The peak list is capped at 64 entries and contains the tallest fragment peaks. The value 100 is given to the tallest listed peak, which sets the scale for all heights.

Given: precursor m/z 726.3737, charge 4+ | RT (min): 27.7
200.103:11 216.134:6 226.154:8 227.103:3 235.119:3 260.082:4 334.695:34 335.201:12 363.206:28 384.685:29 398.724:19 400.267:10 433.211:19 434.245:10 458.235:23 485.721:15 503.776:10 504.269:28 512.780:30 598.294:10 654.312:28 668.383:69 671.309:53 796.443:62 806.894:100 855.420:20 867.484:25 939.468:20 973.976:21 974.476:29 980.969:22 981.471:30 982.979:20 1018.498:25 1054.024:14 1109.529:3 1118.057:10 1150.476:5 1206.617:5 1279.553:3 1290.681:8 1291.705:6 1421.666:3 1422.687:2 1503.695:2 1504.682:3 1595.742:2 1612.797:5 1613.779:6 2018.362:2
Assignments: int. AAG = 200.103, int. PK = 226.154, int. EP = 227.103, y6^2 = 334.695, y7^2 = 363.206, b6^2 = 384.685, y8^2 = 398.724, y3 = 400.267, b7^2 = 433.211, y9^2 = 434.245, y11-H2O^2 = 504.269, y6 = 668.383, b5 = 671.309, y8 = 796.443, b14^2 = 806.894, b15^2 = 855.420, y9 = 867.484, b17^2 = 939.468, b18-H2O^2 = 973.976, b18-NH3^2 = 974.476, b18^2 = 982.979, b19^2 = 1018.498, b20^2 = 1054.024, b22-NH3^2 = 1109.529, b22^2 = 1118.057, y14 = 1290.681, b14-NH3 = 1595.742, b14 = 1612.797
Peptide matches: {"QRQEEPPPGPQRPDPPASAAAGPGNPKR": 0.90}
Modified residues: none
Formula: C123H196N42O40
Monoisotopic mass: 2901.4594 Da
Precursor mass error: +2.2 ppm
Share of listed intensity explained: 75%
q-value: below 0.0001
Species: Mus musculus

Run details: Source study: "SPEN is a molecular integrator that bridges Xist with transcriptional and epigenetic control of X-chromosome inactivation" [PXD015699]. Source organism: Mus musculus. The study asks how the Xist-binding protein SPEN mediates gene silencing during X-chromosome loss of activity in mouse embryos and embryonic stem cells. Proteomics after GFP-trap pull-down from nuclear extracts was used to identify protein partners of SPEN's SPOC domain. Sample details: material: nuclear extract; extract: GFP-trap immunoprecipitate. Proteins were digested with trypsin. Run on Q Exactive HF-X, fragmented with HCD.